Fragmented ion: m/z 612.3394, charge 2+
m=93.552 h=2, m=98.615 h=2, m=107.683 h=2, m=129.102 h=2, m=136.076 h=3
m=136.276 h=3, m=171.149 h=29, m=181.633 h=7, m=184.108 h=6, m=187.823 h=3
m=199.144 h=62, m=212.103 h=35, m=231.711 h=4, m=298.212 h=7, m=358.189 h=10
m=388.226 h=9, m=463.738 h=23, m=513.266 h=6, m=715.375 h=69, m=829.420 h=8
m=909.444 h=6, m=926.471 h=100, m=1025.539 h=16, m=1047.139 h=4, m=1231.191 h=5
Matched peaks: 171.149 is a2, 184.108 is int. PN-CO, 199.144 is b2, 212.103 is int. PN, 298.212 is b3, 358.189 is y6 2+, 388.226 is y3, 463.738 is y8 2+, 513.266 is y9 2+, 715.375 is y6, 829.420 is y7, 909.444 is y8-NH3, 926.471 is y8, 1025.539 is y9
Peptide: VVVPNPETVNR
Estimated probability: 99%
Mods: none
Calculated mass: 1222.6670 Da
Precursor error: -2.2 ppm
Explained intensity: 91%
Cleavages seen: 5 of 10
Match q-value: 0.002
Precursor neutral mass: 1222.664 Da
Order not shown by the fragments: P6-T8, V9-R11

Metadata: Taxonomy: Arabidopsis thaliana. The sample: genotype: DCS1 overexpression (YFP tag); treatment: immunoprecipitation bait DCS1 (YFP tag). The digesting enzyme was trypsin. For these measurements the instrument was Orbitrap Fusion and fragmentation was done by HCD.